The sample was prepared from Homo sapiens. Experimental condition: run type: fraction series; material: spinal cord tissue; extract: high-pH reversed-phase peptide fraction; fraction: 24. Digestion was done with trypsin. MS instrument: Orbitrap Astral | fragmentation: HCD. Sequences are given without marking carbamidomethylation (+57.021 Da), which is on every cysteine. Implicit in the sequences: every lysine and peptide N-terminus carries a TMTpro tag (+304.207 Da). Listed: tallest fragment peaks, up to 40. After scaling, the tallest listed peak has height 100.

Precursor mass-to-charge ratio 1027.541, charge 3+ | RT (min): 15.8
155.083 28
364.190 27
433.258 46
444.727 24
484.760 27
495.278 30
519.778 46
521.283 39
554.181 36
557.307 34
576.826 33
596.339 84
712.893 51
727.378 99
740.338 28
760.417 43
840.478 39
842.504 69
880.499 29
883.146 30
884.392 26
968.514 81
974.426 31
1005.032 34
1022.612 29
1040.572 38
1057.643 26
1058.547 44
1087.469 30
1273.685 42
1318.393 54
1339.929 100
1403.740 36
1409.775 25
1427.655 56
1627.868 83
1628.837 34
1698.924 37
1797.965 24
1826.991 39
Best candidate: YQMLQALTEAPGAEGCTIPLLSGLSR
P(correct): 60%
Measured neutral mass: 3079.601 Da
Peak labels: 596.339 is b(2)+, 727.378 is b(3)+, 842.504 is y(8)+, 968.514 is b(5)+, 1273.685 is y(12)+, 1627.868 is y(16)+